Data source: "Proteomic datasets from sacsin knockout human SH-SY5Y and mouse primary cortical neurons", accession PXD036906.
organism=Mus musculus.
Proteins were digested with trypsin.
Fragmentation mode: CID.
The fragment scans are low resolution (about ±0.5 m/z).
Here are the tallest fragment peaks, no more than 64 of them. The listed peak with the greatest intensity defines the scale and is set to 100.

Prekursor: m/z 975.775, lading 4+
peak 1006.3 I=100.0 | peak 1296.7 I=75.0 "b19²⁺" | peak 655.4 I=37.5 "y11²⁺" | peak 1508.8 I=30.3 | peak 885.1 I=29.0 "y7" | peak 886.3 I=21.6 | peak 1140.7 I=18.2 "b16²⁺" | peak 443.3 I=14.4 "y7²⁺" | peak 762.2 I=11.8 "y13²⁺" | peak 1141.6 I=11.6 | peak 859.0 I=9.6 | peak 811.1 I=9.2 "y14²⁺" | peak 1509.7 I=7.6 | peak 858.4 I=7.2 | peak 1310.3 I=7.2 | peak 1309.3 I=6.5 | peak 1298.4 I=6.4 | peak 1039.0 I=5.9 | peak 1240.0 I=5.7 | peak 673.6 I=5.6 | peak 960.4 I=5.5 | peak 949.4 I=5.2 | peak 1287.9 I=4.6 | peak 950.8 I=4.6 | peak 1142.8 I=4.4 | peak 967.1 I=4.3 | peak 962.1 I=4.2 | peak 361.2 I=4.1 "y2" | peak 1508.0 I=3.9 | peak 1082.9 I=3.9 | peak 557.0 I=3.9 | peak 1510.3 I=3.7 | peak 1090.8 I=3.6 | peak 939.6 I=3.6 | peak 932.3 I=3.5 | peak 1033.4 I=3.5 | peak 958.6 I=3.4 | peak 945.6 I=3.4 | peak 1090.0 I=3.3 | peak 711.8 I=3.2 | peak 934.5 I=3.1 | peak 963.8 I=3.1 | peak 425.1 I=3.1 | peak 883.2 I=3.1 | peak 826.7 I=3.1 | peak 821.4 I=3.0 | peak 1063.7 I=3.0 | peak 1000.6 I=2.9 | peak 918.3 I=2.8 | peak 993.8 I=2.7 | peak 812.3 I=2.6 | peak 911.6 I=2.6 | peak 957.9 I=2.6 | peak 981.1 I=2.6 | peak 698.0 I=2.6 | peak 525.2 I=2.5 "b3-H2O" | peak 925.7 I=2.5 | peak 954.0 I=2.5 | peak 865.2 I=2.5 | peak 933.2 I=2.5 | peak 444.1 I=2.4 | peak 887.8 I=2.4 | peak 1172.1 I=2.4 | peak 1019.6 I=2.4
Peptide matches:
  [TMT6plex]-SEPLIIPQDLLETK[TMT6plex]EDPTLPQQAPPNTDWR	probable
Modifications: a TMT 6/10/11-plex tag on the N-terminus and a TMT 6/10/11-plex tag on K14; Elemental formula: C169[13C]8H281N41[15N]2O55; Taxon: Mus musculus; Residues the ladder does not order: S1-D16, T18-L19, P20-A23, P24-D28, W29-R30